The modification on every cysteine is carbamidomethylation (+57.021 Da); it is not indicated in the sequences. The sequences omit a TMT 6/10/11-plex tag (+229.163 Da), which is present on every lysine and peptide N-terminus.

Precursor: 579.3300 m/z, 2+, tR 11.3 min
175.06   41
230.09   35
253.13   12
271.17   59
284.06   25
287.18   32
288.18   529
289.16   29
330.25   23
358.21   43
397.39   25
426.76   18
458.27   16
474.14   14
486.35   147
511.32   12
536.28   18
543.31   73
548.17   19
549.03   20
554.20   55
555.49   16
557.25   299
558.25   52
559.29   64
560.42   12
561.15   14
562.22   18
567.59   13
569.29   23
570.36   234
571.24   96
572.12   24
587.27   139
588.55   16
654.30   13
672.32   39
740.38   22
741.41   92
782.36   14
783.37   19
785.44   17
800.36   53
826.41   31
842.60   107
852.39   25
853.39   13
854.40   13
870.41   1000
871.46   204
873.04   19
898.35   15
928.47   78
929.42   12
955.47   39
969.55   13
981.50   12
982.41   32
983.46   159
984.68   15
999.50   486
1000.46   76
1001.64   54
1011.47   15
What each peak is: 175.06 is y1 +R, 288.18 is y2 +L, 571.24 is y5 +PGE, 672.32 is y6 +T, 800.36 is y7 +Q, 871.46 is y8 +A, 287.18 is b1 +G, 358.21 is b2 +A, 486.35 is b3 +Q, 587.27 is b4 +T, 741.41 is b6 +PG, 870.41 is b7 +E, 983.46 is b8 +L, 271.17 is y2-17, 554.20 is y5-17, 569.29 is b4-18, 852.39 is b7-18, 330.25 is a2, 559.29 is a4, 955.47 is a8, 572.12 is y5+i
Peptide matches: {"GAQTPGELR": "very high"}
Calculated monoisotopic mass: 1156.6403 Da
Explained intensity: 58%
Taxon: Escherichia coli

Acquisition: Organism: Escherichia coli. Sample conditions: strain: DH5-alpha; material: cell lysate digest; medium: LB broth. Enzymatic digestion was performed using trypsin. Instrument: Orbitrap Fusion; fragmentation: CID. Fragment tolerance: 0.5 m/z.